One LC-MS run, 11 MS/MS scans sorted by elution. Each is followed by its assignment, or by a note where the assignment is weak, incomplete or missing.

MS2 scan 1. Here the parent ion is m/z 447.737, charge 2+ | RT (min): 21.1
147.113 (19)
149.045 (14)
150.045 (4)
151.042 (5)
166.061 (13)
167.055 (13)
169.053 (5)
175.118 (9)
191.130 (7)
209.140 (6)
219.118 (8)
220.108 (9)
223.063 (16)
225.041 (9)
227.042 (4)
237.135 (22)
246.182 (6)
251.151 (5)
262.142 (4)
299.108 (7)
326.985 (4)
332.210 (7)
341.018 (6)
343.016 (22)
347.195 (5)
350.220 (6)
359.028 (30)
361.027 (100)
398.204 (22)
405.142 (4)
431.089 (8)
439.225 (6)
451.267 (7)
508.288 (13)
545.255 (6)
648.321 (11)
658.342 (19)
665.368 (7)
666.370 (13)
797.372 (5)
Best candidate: VHLTD[Dehydrated]AEK
Confidence: more likely than not, 70%
Other possibilities: VHLT[Dehydrated]DAEK, less likely, 15%; VHLTDAE[Dehydrated]K, less likely, 5%
Measured neutral mass: 893.459 Da
Fragment matches, assuming the first:
147.113,y1
209.140,a2
237.135,b2
332.210,b3-H2O
347.195,y3
350.220,b3
398.204,y7++
439.225,parent-NH3++
451.267,b4
545.255,y5
658.342,y6

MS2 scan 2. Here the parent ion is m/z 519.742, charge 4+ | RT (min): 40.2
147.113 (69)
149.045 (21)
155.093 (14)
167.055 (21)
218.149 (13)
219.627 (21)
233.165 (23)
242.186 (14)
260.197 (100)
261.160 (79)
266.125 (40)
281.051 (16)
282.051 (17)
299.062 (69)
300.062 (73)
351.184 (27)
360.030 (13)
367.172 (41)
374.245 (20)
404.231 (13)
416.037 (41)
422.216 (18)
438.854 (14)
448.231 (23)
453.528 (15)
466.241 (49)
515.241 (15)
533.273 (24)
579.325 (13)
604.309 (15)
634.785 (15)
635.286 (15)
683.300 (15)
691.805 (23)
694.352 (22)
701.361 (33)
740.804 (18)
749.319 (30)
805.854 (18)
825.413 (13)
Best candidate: HQTVLDNTEGKNPAEWAK with a calcium ion in place of two protons (+37.947 Da) (unlocalised)
Confidence: highly likely, 90%
Measured neutral mass: 2074.939 Da
Fragment matches:
147.113,y1
218.149,y2
266.125,b2
351.184,y6++
367.172,b3
404.231,y3
448.231,b4-H2O
466.241,b4
533.273,y4
579.325,b5
604.309,y5
634.785,y11++
635.286,y11++ M+1
691.805,y12++
694.352,b6
701.361,y6
740.804,y13-NH3++
749.319,y13++
805.854,y14++

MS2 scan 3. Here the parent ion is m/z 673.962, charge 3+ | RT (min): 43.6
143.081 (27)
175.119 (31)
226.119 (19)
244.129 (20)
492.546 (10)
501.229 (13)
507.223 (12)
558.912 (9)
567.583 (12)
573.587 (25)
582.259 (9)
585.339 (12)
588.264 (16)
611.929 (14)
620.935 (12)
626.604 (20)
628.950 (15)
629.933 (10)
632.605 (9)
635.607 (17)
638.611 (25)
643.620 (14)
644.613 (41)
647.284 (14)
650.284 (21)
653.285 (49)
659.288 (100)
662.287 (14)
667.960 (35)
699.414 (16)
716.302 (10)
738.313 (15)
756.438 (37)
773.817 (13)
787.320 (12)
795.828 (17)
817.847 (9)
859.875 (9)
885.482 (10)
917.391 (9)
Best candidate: AADKDTC[Carbamidomethyl]FSTEGPNLVTR plus a calcium ion in place of two protons (+37.947 Da), site not determined
Confidence: about even, 40%
Measured neutral mass: 2018.864 Da
Fragment matches:
143.081,b2
175.119,y1
585.339,y5-NH3
588.264,y15+++
626.604,y16+++
650.284,y17+++
667.960,parent-H2O+++
699.414,y6
756.438,y7
817.847,y14++
885.482,y8

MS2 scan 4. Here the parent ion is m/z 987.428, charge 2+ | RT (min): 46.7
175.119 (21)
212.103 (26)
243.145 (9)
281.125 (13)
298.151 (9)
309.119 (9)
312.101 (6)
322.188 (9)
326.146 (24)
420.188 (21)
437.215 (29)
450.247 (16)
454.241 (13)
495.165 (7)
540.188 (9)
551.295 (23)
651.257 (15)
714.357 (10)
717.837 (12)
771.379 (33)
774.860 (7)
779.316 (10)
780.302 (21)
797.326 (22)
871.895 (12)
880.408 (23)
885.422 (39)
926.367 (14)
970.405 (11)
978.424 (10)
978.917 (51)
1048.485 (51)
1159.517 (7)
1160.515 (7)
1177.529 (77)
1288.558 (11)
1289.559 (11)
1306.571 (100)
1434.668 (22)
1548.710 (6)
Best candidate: C[Pyro-carbamidomethyl]APNNKEEYNGYTGAFR
Confidence: more likely than not, 75%
Measured neutral mass: 1972.841 Da
Fragment matches:
175.119,y1
212.103,int PN
243.145,int NK
312.101,b3
322.188,y2
326.146,int PNN
450.247,y4
454.241,int PNNK
540.188,b5
551.295,y5
651.257,b6-NH3
714.357,y6
717.837,y12++
771.379,y7
774.860,y13++
779.316,b7-H2O
780.302,b7-NH3
797.326,b7
871.895,y15-NH3++
880.408,y15++
885.422,y8
926.367,b8
978.424,parent-H2O++
978.917,parent-NH3++
1048.485,y9
1159.517,y10-H2O
1160.515,y10-H2O M+1
1177.529,y10
1288.558,y11-H2O
1289.559,y11-H2O M+1
1306.571,y11
1434.668,y12
1548.710,y13

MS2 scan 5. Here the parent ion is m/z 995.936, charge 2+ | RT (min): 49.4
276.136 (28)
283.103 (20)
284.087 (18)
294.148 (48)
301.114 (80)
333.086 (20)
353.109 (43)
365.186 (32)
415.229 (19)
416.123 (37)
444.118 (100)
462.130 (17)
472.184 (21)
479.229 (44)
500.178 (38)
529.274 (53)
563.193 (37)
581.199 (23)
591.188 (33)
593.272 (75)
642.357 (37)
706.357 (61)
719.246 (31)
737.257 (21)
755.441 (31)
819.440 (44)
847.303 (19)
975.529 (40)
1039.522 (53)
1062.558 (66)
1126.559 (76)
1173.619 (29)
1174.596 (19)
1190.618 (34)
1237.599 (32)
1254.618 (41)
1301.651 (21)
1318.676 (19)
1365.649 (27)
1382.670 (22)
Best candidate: EN[Deamidated]GC[Carbamidomethyl]FQQSGYLLNNAM[Oxidation]K
Confidence: highly likely, 95%
Mods: deamidation on N2, carbamidomethylation on C4 and oxidation on M16
Elemental formula: C83H127N23O30S2
Protein: Pregnancy zone protein (Pzp, Q61838)
Measured neutral mass: 1989.857 Da
Fragment matches:
276.136,y2-H2O
284.087,b3-H2O
294.148,y2
333.086,int N[Deamidated]GC[Carbamidomethyl]
365.186,y3
415.229,y4-CH4SO
444.118,b4-H2O
462.130,b4
479.229,y4
529.274,y5-CH4SO
591.188,b5-H2O
593.272,y5
642.357,y6-CH4SO
706.357,y6
719.246,b6-H2O
737.257,b6
755.441,y7-CH4SO
819.440,y7
847.303,b7-H2O
975.529,y9-CH4SO
1039.522,y9
1062.558,y10-CH4SO
1126.559,y10
1190.618,y11-CH4SO
1237.599,y11-NH3
1254.618,y11
1318.676,y12-CH4SO
1365.649,y12-NH3
1382.670,y12

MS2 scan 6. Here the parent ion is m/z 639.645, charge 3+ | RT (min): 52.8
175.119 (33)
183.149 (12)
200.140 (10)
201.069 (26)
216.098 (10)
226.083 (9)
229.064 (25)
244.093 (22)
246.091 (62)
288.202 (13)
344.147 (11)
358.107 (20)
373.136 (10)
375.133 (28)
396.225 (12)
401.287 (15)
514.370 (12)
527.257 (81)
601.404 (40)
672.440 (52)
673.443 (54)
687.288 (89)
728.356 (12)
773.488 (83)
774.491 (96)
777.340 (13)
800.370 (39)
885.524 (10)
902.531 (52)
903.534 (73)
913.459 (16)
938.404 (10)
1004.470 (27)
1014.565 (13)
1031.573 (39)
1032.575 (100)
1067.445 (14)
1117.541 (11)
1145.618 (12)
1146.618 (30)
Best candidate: NLKQEDFELLC[Carbamidomethyl]PDGT[Dehydrated]R
Confidence: less likely, 20%
Other possibilities: NLKQEDFELLC[Carbamidomethyl]PD[Dehydrated]GTR, less likely, 15%
Measured neutral mass: 1915.913 Da
Fragment matches, assuming the first:
175.119,y1
200.140,a2
344.147,y6++
373.136,int QED
527.257,y5
687.288,y6
728.356,b6
800.370,y7
913.459,y8
1004.470,b8
1117.541,b9

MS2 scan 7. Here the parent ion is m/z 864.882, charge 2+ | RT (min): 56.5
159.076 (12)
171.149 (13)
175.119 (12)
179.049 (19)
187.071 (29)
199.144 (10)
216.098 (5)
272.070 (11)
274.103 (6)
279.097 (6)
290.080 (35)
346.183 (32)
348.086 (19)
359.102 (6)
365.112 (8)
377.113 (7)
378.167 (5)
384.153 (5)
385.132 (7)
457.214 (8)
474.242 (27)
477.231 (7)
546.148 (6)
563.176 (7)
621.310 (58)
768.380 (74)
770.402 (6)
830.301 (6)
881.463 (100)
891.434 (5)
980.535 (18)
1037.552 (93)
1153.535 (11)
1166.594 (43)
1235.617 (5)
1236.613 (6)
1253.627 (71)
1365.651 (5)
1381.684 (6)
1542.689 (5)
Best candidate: GEC[Carbamidomethyl]Q[Deamidated]SEGVLFFQGNR
Confidence: about even, 55%
Measured neutral mass: 1727.749 Da
Fragment matches:
159.076,a2
175.119,y1
187.071,b2
272.070,int EC[Carbamidomethyl]-H2O
274.103,int SEG
290.080,int EC[Carbamidomethyl]
346.183,y3
359.102,int C[Carbamidomethyl]Q[Deamidated]S-H2O
377.113,int C[Carbamidomethyl]Q[Deamidated]S
457.214,y4-NH3
474.242,y4
546.148,b5-NH3
563.176,b5
621.310,y5
768.380,y6
830.301,b8-H2O
881.463,y7
980.535,y8
1037.552,y9
1166.594,y10
1235.617,y11-H2O
1236.613,y11-H2O M+1
1253.627,y11
1365.651,y12-NH3
1542.689,y13

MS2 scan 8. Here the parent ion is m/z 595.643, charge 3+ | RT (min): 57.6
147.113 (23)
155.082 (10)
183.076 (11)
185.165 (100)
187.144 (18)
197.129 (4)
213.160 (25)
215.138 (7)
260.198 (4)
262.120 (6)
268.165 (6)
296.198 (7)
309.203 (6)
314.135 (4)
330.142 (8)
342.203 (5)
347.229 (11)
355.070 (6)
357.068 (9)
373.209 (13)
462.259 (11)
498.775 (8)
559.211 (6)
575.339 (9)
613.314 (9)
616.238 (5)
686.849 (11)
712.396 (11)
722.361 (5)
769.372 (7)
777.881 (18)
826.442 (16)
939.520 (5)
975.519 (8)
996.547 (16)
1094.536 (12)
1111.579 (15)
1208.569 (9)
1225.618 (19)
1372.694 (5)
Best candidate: VIT[Formyl]AFNDGLNHLDSLK
Confidence: more likely than not, 80%
Other possibilities: [Formyl]-VITAFNDGLNHLDSLK, less likely, 5%
Measured neutral mass: 1783.907 Da
Fragment matches, assuming the first:
147.113,y1
185.165,a2
213.160,b2
260.198,y2
262.120,int FN
342.203,b3
347.229,y3
462.259,y4
498.775,y9++
575.339,y5
613.314,y11++
686.849,y12++
712.396,y6
722.361,y13++
777.881,y14-H2O++
826.442,y7
939.520,y8
996.547,y9
1094.536,y10-NH3
1111.579,y10
1208.569,y11-NH3
1225.618,y11
1372.694,y12

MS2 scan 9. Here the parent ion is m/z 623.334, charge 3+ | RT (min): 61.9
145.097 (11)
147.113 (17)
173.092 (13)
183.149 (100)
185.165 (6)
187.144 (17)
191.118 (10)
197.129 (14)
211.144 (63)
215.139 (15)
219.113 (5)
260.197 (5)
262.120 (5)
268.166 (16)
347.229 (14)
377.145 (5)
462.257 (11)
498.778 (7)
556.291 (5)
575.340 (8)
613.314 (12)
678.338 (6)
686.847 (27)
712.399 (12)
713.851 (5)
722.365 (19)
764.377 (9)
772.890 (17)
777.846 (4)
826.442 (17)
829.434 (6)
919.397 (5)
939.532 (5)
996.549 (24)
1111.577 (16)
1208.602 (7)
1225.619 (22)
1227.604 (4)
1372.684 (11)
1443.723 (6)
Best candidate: not identified
Measured neutral mass: 1866.980 Da

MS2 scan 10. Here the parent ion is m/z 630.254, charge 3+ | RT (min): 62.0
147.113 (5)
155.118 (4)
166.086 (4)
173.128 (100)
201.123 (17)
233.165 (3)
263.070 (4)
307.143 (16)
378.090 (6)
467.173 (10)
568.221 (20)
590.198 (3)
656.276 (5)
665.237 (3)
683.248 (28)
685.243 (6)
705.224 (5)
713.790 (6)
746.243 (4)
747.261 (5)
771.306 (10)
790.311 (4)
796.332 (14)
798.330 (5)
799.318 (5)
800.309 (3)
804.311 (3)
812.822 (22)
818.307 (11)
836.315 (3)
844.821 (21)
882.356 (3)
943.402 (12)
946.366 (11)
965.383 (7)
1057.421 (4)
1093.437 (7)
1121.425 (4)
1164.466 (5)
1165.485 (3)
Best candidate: none found
Measured neutral mass: 1887.740 Da

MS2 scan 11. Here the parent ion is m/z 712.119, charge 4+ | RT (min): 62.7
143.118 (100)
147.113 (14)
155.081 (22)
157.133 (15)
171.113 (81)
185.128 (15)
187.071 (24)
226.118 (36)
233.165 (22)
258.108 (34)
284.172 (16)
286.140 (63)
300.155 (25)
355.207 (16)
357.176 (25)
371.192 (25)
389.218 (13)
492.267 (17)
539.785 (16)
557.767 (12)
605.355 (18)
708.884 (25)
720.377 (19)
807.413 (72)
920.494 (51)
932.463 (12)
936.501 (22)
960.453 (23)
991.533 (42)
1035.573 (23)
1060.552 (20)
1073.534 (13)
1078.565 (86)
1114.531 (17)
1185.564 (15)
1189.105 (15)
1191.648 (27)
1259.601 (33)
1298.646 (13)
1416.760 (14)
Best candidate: VADALANAAGHLD[Dehydrated]DLPGALSALSDLHAHK
Confidence: about even, 40%
Other possibilities: VADALANAAGHLDD[Dehydrated]LPGALSALSDLHAHK, about even, 40%
Measured neutral mass: 2844.447 Da
Fragment matches, assuming the first:
143.118,a2
147.113,y1
155.081,int PG
157.133,int AL-CO
171.113,b2
185.128,int AL
187.071,int AD
226.118,int PGA
258.108,int ADA
284.172,y2
286.140,b3
300.155,int DAL
355.207,y3
357.176,b4
371.192,int ADAL
492.267,y4
539.785,y10++
605.355,y5
708.884,y14++
720.377,y6
807.413,y7
920.494,y8
991.533,y9
1060.552,y21++
1078.565,y10
1191.648,y11
1416.760,y14

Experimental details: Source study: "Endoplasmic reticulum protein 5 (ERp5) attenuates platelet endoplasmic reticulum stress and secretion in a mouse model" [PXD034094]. The sample comes from Mus musculus. Conditions of this sample: genotype: wild type; material: platelet releasate; treatment: thrombin 0.5 U/ml; time: 5 min; sex: male. Proteins were proteolysed with trypsin. The fragmentation method was HCD, and the measurements were made on Q Exactive HF.